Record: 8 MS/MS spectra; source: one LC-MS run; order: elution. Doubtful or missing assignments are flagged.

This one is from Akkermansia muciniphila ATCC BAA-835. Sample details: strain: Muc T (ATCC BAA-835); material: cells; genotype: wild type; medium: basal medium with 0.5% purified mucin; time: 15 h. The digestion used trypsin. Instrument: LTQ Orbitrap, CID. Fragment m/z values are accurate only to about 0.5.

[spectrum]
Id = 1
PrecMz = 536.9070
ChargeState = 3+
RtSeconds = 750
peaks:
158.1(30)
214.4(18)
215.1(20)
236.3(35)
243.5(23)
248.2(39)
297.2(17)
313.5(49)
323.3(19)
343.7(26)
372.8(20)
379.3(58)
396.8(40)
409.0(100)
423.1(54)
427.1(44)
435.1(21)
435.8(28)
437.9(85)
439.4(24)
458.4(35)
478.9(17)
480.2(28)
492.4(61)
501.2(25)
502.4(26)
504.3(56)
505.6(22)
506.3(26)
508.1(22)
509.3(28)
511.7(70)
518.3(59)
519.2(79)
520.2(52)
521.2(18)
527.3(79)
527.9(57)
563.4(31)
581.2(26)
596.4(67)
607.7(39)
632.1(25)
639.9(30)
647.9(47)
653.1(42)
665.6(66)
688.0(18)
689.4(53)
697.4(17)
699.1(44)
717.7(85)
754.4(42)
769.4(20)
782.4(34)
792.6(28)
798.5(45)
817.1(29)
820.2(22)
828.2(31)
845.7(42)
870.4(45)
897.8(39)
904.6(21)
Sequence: RYEPAAEGGDVC[Carbamidomethyl]ER, highly likely
Calculated monoisotopic mass: 1607.6998 Da | Mass error: -0.4 ppm | Matched intensity: 12% | Source protein: Isoleucine--tRNA ligase (ileS, B2UM84)
Explained peaks: y4 (563.4) | y7^2 (396.8) | y11^2 (581.2) | b8^2 (437.9) | b13^2 (717.7) | y1-NH3 (158.1)

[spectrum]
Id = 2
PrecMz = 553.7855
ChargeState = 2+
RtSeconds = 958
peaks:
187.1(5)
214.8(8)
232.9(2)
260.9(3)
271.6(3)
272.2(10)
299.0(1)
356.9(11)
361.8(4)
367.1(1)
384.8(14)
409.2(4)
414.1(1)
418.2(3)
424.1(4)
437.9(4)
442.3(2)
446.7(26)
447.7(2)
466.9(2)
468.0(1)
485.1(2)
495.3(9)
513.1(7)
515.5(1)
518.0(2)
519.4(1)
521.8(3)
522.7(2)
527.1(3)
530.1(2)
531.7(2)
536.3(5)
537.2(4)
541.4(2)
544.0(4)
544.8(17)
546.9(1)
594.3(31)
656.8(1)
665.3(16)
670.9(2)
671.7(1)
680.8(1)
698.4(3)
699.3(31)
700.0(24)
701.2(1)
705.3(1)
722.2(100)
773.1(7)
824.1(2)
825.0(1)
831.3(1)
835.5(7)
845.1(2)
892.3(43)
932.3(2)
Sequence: TLGIGAGQM[Oxidation]SR, almost certain
Calculated monoisotopic mass: 1105.5550 Da | Mass error: +1.3 ppm | Matched intensity: 63% | Source protein: Bifunctional purine biosynthesis protein PurH (purH, B2URE6)
Explained peaks: y3 (409.2) | y5 (594.3) | y6 (665.3) | y7 (722.2) | y7^2 (361.8) | y8 (835.5) | y8^2 (418.2) | y9 (892.3) | y9^2 (446.7) | b3 (272.2) | b5 (442.3) | b6 (513.1) | b8 (698.4) | b6-H2O (495.3) | a2 (187.1) | prec-H2O^2 (544.8)

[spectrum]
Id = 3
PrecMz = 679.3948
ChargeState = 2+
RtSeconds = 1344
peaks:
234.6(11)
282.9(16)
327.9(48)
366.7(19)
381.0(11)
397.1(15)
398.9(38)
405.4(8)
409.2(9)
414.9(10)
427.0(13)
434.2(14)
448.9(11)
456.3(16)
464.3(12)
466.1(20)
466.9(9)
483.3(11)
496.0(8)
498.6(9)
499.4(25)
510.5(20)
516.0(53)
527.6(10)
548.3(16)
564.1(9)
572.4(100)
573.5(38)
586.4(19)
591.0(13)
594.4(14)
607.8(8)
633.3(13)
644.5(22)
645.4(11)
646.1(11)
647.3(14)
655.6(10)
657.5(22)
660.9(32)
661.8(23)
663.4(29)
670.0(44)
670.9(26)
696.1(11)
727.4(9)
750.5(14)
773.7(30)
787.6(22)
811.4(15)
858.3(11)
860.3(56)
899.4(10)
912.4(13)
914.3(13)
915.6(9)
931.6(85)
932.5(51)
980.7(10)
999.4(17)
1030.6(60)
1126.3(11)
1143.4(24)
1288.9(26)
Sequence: TLLVASENGLGKR, almost certain
Calculated monoisotopic mass: 1356.7725 Da | Mass error: +1.9 ppm | Matched intensity: 41% | Source protein: DNA topoisomerase (ATP-hydrolyzing) (Amuc_1286, B2URM6)
Explained peaks: y6 (644.5) | y7 (773.7) | y8 (860.3) | y9 (931.6) | y10 (1030.6) | y10^2 (516.0) | y11^2 (572.4) | b5 (498.6) | y4-NH3 (456.3) | b4-H2O (409.2) | b8-NH3 (811.4) | b10-H2O (980.7) | prec-H2O^2 (670.0) | y6 iso1 (645.4) | y9 iso1 (932.5)

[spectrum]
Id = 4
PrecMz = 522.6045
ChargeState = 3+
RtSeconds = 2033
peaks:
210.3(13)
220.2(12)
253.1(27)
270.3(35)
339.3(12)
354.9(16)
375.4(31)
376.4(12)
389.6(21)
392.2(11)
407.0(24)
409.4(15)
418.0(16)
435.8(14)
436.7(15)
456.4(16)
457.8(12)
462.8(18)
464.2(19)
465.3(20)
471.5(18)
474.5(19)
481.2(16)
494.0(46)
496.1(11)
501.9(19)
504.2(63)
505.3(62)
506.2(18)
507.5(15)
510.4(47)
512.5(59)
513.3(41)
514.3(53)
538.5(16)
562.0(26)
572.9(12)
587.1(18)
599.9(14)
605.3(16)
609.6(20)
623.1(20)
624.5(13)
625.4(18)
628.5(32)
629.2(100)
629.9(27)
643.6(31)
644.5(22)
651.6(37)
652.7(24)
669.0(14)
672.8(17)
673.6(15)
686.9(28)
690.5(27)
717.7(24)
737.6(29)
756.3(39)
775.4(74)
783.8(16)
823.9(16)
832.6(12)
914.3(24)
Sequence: LM[Oxidation]SASGVDGIKAGTSR, about even
Explained peaks: b9^2 (418.0) | b10^2 (474.5) | b11^2 (538.5)

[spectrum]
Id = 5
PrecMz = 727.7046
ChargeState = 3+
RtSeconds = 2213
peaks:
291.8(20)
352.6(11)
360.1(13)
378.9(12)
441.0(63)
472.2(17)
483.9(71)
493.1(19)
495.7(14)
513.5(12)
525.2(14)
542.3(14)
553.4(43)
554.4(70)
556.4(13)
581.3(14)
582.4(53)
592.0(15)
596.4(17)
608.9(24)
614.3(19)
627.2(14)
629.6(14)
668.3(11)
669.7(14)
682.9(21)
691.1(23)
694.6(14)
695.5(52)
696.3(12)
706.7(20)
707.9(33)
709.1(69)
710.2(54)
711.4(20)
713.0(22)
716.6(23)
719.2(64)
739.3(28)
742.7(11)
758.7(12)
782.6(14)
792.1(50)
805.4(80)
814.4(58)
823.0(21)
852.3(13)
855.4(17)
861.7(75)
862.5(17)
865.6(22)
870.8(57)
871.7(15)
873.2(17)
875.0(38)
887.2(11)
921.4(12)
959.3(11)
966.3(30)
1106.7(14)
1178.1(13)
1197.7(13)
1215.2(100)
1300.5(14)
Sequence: DILVIGQGNFGTPDGDPPAAAR, about even
Explained peaks: y6 (582.4) | y10 (966.3) | y10^2 (483.9) | y17^2 (814.4) | y18^2 (870.8) | b4 (441.0) | b5 (554.4) | b7 (739.3) | b15^2 (742.7) | y9-NH3 (852.3)

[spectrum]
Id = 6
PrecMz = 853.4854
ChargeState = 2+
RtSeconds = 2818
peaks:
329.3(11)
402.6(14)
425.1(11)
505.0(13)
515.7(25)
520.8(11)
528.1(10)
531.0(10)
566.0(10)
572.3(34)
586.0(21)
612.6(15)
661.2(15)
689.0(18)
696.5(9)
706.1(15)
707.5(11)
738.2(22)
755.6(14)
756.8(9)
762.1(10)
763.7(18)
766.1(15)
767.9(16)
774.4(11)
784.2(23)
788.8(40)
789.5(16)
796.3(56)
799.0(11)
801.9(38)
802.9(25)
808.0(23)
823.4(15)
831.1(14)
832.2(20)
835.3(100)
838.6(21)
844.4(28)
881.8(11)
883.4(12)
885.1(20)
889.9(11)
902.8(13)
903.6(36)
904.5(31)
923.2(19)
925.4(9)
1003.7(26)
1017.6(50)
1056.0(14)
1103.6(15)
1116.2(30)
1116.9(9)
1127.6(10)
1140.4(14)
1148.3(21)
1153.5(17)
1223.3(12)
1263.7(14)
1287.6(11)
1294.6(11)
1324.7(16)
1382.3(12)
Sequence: GTGGGLFVITPTPITFK, highly likely
Calculated monoisotopic mass: 1704.9451 Da | Mass error: +6.6 ppm | Matched intensity: 17% | Source protein: HEAT repeat domain-containing protein (Amuc_0420, B2UNE6)
Explained peaks: y8 (904.5) | y9 (1017.6) | y11 (1263.7) | b10 (903.6) | b6-H2O (425.1) | b7-H2O (572.3) | y15^2 or a9 (774.4) | prec-H2O^2 (844.4)

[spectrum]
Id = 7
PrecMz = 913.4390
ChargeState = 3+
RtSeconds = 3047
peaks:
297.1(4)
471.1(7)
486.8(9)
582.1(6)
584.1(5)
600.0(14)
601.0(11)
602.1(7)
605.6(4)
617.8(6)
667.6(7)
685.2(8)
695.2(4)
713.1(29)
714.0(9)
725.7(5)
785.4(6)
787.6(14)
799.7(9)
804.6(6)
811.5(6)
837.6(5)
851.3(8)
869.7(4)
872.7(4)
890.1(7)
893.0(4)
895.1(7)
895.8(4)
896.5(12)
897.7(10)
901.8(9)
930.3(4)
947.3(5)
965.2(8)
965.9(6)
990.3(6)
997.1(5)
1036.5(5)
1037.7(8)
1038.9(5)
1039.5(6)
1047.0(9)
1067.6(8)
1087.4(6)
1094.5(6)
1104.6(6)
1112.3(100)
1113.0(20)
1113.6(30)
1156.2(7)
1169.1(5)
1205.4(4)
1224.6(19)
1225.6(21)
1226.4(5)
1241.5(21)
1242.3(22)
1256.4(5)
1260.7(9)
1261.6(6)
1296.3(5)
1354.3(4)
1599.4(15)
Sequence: NGC[Carbamidomethyl]TLVAEGANMPTDLEGIETYLAAK, about even
Explained peaks: y9 (965.2) | y10 (1094.5) | b22^2 (1169.1) | b23^2 (1225.6)

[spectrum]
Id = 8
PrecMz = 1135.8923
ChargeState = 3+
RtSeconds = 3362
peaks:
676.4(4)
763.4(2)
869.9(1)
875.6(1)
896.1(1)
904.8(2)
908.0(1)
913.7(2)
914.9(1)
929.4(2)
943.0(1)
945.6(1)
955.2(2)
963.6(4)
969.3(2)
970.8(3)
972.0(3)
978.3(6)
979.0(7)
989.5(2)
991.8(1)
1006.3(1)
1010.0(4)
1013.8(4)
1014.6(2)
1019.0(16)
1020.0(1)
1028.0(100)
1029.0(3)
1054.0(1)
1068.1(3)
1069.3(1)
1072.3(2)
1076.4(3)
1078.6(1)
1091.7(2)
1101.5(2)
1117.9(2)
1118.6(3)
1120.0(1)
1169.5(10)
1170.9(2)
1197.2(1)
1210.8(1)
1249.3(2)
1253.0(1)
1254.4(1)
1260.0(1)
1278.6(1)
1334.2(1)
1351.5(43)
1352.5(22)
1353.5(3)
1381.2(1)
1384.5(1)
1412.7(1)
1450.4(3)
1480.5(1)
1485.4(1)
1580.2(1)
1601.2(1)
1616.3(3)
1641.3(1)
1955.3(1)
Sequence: FC[Carbamidomethyl]GSLGDQIHEIAVEDALVPGEPFWSNYVR, highly likely
Calculated monoisotopic mass: 3404.6136 Da | Mass error: +12.2 ppm | Matched intensity: 70% | Source protein: Galactokinase (Amuc_0969, B2UQR6)
Explained peaks: y11 (1351.5) | y11^2 (676.4) | y12 (1450.4) | b9 (978.3) | b18^2 (979.0) | b19^2 (1028.0) | b20^2 (1076.4) | b22^2 (1169.5) | b29^2 (1616.3) | b19-H2O^2 (1019.0) | y11 iso1 (1352.5)